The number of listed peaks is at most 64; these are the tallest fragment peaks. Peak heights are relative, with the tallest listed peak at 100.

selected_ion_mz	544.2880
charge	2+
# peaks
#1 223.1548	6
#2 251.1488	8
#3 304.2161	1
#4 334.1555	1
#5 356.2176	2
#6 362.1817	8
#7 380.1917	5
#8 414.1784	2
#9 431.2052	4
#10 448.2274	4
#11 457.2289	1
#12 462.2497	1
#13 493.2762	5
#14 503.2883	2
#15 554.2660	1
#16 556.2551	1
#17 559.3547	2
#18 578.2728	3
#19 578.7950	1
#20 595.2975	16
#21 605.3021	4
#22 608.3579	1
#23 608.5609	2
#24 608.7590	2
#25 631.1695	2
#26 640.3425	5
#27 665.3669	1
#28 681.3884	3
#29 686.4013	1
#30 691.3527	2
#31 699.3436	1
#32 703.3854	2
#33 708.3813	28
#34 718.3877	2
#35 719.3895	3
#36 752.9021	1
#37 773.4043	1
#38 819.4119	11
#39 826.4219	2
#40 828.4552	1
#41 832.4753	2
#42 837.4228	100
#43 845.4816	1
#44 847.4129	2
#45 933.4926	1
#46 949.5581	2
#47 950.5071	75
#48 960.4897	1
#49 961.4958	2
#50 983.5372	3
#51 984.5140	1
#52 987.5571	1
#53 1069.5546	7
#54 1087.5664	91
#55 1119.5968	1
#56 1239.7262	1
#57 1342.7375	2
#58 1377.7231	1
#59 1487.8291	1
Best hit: HLELFWSR
Est. probability: 0.99
Modifications: none
Chemical formula: C52H74N14O12
Theoretical neutral mass: 1086.5611 Da
Mass error: +0.4 ppm
Share of listed intensity explained: 84%
Residues the ladder does not order: none
Fragment assignments: 223.1548 -> a2, 251.1488 -> b2, 334.1555 -> int(FW), 356.2176 -> int(LEL), 362.1817 -> b3-H2O, 380.1917 -> b3, 431.2052 -> y3-NH3, 448.2274 -> y3, 457.2289 -> b7²⁺, 493.2762 -> b4, 503.2883 -> int(LELF), 578.2728 -> y4-NH3, 595.2975 -> y4, 640.3425 -> b5, 691.3527 -> y5-NH3, 708.3813 -> y5, 819.4119 -> y6-H2O, 826.4219 -> b6, 837.4228 -> y6, 950.5071 -> y7, 1087.5664 -> prec

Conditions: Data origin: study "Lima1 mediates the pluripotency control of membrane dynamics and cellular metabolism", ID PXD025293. This one is from Mus musculus. Recorded for this sample: treatment: proximity-dependent biotinylation of Lima1 interactors; extract: anti-biotin antibody enrichment of biotinylated peptides. For digestion, trypsin was used. The mass spectrometer was timsTOF Pro. Fragments with a clear isotope pattern were recalculated as singly charged ions.